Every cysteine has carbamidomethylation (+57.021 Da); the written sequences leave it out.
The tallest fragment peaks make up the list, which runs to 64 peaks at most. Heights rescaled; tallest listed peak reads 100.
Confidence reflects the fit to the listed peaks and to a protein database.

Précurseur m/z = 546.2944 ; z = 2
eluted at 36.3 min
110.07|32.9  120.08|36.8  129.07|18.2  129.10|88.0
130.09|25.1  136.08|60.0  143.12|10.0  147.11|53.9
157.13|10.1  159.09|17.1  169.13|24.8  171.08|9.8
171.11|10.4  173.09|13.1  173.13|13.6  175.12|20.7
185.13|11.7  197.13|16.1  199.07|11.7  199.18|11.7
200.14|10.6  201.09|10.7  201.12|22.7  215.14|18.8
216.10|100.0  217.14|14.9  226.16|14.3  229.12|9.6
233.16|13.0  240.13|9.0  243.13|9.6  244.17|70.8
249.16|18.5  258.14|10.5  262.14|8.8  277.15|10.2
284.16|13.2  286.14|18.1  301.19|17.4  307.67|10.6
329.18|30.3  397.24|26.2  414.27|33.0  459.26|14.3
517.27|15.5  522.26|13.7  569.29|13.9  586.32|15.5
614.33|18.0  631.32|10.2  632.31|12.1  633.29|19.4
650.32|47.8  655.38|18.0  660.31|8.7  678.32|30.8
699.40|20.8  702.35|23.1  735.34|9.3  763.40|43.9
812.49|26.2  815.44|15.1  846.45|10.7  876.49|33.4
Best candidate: TNLIQM(ox)VEK
Est. probability: 0.99
Mods: oxidation on M6 | Chemical formula: C46H82N12O16S | Precursor error: +4.6 ppm | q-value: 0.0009 | Organism: Sulfurospirillum multivorans | Residues the ladder does not order: T1-N2, M6-E8
Assignments: 147.11 y1 +K, 522.26 y4 +M(ox)VE, 650.32 y5 +Q, 763.40 y6 +I, 876.49 y7 +L, 216.10 b2 +TN, 329.18 b3 +L, 129.10 y1-18, 130.09 y1-17, 258.14 y2-18, 586.32 y5-64, 632.31 y5-18, 633.29 y5-17, 699.40 y6-64, 812.49 y7-64, 199.07 b2-17, 301.19 a3

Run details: Organisms in this study: Sulfurospirillum multivorans and Sulfurospirillum cavolei NBRC 109482. The sample: material: cells; extract: crude extract, short SDS gel cleanup. Digestion was done with trypsin. For these measurements the instrument was Orbitrap Fusion and fragmentation was done by HCD.